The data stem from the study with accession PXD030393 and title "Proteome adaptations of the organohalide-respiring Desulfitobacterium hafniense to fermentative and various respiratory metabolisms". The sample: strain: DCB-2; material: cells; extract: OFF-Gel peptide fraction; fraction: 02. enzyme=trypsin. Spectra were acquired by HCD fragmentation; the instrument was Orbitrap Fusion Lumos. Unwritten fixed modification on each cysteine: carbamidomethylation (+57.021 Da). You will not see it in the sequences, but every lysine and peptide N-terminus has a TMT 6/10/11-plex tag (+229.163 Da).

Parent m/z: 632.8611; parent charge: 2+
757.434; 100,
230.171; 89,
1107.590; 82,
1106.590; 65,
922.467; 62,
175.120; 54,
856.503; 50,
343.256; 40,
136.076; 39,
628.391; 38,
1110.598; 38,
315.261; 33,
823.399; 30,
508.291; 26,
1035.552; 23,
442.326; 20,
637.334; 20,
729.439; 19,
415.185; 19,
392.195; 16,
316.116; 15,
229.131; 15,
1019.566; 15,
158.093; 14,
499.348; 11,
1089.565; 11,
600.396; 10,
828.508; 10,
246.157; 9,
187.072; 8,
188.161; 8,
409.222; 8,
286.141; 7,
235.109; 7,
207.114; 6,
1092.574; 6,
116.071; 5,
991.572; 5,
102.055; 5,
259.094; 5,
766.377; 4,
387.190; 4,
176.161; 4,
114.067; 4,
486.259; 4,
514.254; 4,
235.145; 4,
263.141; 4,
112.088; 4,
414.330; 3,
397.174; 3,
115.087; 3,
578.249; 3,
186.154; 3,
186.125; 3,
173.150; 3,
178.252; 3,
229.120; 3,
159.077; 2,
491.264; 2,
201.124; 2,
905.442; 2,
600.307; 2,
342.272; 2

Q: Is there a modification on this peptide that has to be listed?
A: No modifications to list.

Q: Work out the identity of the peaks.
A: 102.055 -> E immonium | 112.088 -> R-NH3 immonium | 136.076 -> Y immonium | 158.093 -> y1-NH3 | 159.077 -> internal-GE-CO | 175.120 -> y1 | 187.072 -> internal-GE | 201.124 -> internal-EV-CO | 207.114 -> internal-YA-CO | 229.120 -> internal-EV | 229.131 -> y2-NH3 | 230.171 -> intact tag | 235.109 -> internal-YA | 235.145 -> internal-VY-CO | 246.157 -> y2 | 259.094 -> internal-EE | 263.141 -> internal-VY | 286.141 -> internal-VGE | 315.261 -> a1 | 316.116 -> internal-GEE | 343.256 -> b1 | 392.195 -> y3-NH3 | 409.222 -> y3 | 414.330 -> a2 | 415.185 -> internal-VGEE | 442.326 -> b2 | 491.264 -> y4-NH3 | 499.348 -> b3 | 508.291 -> y4 | 600.396 -> a4 | 628.391 -> b4 | 637.334 -> y5 | 729.439 -> a5 | 757.434 -> b5 | 766.377 -> y6 | 823.399 -> y7 | 828.508 -> a6 | 856.503 -> b6 | 905.442 -> y8-NH3 | 922.467 -> y8 | 991.572 -> a7 | 1019.566 -> b7

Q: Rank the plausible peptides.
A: IVGEEVYAR (almost certain)

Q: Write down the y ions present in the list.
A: y1, y2, y3, y4, y5, y6, y7 and y8.

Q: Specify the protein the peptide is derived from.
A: Uncharacterized protein (Dhaf_1524, B8FP51), residues 119 to 127.

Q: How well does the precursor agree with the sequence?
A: Using the theoretical m/z of 632.8586, one obtains an error of +4.0 ppm.